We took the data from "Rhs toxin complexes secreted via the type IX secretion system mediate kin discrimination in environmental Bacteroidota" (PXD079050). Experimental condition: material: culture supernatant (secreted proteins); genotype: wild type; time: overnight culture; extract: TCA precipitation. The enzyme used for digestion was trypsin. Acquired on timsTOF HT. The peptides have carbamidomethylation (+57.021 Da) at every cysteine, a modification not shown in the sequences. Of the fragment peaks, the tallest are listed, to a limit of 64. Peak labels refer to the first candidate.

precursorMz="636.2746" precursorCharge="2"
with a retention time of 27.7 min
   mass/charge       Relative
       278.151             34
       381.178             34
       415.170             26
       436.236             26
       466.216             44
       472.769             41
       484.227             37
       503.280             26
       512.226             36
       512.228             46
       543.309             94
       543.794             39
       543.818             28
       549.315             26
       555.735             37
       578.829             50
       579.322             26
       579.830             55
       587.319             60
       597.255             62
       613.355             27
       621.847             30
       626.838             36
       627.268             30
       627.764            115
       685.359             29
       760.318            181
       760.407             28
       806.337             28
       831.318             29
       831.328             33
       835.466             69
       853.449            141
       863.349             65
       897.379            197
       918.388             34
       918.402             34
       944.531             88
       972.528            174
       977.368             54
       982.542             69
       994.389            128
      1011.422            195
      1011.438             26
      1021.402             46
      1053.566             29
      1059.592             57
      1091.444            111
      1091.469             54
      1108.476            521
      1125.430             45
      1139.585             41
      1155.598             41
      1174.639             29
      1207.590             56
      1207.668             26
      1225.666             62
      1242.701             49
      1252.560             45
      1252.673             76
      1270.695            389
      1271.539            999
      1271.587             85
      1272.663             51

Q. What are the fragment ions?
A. 278.15 y(2), 466.22 y(4), 597.26 y(5), 760.32 y(6), 897.38 y(7), 1011.42 y(8), 1108.48 y(9), 512.23 b(4), 806.34 b(6), 863.35 b(7), 994.39 b(8), 1125.43 b(9), 1091.44 y(9)-NH3, 977.37 b(8)-NH3, 484.23 a(4), 627.27 parent-H2O²⁺, 627.76 parent-NH3²⁺, 1271.54 parent, 415.17 internal NHY

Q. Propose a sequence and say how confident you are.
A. YPNHYMGMMK
Estimated confidence: 99%

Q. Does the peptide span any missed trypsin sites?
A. None.

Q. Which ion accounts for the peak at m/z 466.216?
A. The ion y(4) gives the peak at m/z 466.216; it corresponds to the last 4 residues (GMMK), charge 1+.